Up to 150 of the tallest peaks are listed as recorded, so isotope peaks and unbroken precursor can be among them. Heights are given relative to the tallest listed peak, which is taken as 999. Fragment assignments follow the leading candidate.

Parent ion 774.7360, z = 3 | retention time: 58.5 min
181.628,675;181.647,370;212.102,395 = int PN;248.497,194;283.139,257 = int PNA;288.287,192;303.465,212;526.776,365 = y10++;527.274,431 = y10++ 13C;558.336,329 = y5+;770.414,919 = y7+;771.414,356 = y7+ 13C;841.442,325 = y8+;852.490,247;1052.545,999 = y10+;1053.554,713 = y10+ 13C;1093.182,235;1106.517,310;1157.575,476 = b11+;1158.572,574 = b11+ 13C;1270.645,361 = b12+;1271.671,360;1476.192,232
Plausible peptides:
1. GWTSLHSFAIGLPNAPDLQAAR - 0.60
Precursor neutral mass: 2321.186 Da

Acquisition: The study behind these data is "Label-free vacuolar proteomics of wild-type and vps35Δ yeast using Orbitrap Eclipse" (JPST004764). Sample source (organism): Saccharomyces cerevisiae. Recorded for this sample: strain: BY4741; material: isolated vacuoles; genotype: vps35 deletion; time: stationary phase. Digestion enzyme: trypsin. Instrument and fragmentation method: Orbitrap Eclipse, HCD.